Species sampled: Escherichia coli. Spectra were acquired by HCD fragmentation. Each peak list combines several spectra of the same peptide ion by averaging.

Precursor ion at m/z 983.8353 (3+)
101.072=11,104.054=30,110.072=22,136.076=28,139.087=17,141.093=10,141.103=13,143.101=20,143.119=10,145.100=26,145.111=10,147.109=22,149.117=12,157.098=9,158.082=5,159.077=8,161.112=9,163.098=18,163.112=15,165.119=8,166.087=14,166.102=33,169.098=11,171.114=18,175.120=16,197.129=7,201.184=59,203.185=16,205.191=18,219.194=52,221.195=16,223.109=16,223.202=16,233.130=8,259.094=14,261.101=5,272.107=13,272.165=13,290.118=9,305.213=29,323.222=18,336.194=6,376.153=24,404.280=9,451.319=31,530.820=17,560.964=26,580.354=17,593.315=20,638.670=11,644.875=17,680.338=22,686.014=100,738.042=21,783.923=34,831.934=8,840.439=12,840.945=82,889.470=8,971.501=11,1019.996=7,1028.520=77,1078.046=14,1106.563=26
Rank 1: (itraq8)-GK(itraq8)EHVEYDNPYDVGMTGLIGF (prob. 99%)
PTMs: an iTRAQ 8-plex tag on the N-terminus and an iTRAQ 8-plex tag on K2; Formula: C119[13C]14H201N31[15N]2O40S; Bonds covered: 12 of 20; Protein: Pyruvate dehydrogenase [ubiquinone] (poxB, P07003); Stretches of unproven order: G1-H4, Y7-D8, Y11-D12, M15-L18
Peaks accounted for:
- 166.087: y1
- 223.109: y2
- 336.194: y3
- 530.820: b4^2
- 580.354: b5^2
- 644.875: b6^2
- 783.923: b8^2
- 840.945: b9^2
- 889.470: b10^2
- 1028.520: b12^2
- 1078.046: b13^2
- 1106.563: b14^2
- 831.934: b9-18^2
- 1019.996: b12-17^2
- 272.107: GMT-18 internal
- 272.165: TGL internal
- 290.118: GMT internal
- 376.153: PYD internal
- 104.054: M immonium
- 110.072: H immonium
- 136.076: Y immonium
- 305.213: tag ion